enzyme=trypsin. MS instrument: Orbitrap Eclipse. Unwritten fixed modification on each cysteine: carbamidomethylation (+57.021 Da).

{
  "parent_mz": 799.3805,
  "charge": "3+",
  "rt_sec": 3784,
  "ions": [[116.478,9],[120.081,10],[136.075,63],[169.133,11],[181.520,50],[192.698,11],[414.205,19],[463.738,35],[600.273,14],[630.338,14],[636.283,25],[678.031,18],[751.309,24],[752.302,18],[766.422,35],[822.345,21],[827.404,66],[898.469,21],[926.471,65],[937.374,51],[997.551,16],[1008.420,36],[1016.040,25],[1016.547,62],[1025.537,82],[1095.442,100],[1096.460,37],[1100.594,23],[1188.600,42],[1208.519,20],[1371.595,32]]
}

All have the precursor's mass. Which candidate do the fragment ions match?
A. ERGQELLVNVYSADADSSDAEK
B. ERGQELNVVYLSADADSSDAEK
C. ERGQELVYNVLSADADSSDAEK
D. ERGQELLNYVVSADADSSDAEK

Option: B; peptide: ERGQELNVVYLSADADSSDAEK. A count of matched b and y ions gives 7 for A, 15 for B, 9 for C and 7 for D.

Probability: 99%
Peak assignments:
  136.075 immonium Y
  414.205 b(7)(2+)
  463.738 b(8)(2+)
  600.273 b(5)
  636.283 y(6)
  751.309 y(7)
  822.345 y(8)
  827.404 b(7)
  898.469 a(8)
  926.471 b(8)
  937.374 y(9)
  1008.420 y(10)
  1025.537 b(9)
  1095.442 y(11)
  1188.600 b(10)
  1208.519 y(12)
  1371.595 y(13)